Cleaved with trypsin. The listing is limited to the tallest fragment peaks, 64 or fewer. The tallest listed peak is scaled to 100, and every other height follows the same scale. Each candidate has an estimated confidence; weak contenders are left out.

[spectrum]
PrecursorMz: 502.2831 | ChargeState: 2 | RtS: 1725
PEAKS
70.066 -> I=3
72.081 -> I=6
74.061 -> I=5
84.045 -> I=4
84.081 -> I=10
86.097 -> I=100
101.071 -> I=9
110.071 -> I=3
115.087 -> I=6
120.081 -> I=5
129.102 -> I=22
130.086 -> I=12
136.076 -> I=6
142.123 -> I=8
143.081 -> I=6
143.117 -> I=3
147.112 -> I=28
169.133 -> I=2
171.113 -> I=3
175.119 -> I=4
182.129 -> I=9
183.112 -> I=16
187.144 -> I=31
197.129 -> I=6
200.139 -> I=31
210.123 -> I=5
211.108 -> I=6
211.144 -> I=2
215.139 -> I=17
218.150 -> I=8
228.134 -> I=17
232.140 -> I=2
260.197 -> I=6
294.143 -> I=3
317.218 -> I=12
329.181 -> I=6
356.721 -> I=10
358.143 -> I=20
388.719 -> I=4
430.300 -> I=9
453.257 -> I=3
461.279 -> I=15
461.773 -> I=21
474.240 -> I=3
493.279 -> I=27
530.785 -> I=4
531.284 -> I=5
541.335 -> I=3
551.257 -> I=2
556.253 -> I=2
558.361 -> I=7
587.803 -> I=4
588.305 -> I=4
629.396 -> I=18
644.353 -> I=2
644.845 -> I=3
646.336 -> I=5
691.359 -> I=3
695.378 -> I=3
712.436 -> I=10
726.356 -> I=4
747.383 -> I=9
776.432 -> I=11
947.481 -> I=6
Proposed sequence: QVM(ox)AQLGLK, near certain
PTMs: oxidation on M3
Theoretical neutral mass: 1002.5532 Da
Mass error: -1.5 ppm
Bonds covered: 7 of 8
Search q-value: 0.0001
Observed mass: 1002.552 Da
Residues whose order the peaks leave open: Q1-V2
Annotation:
72.081,Imm-V
84.045,Imm-Q-NH3
84.081,Imm-K-NH3
86.097,Imm-L/I
101.071,a1
129.102,y1-H2O
130.086,y1-NH3
143.117,internal-LG-CO
147.112,y1
171.113,internal-LG
200.139,a2
210.123,b2-H2O
211.108,b2-NH3
228.134,b2
260.197,y2
317.218,y3
356.721,y7-CH4SO^2
358.143,b3-NH3
388.719,y7^2
430.300,y4
493.279,p-H2O^2
541.335,y5-NH3
556.253,b5-H2O
558.361,y5
629.396,y6
712.436,y7-CH4SO
726.356,b7-H2O
776.432,y7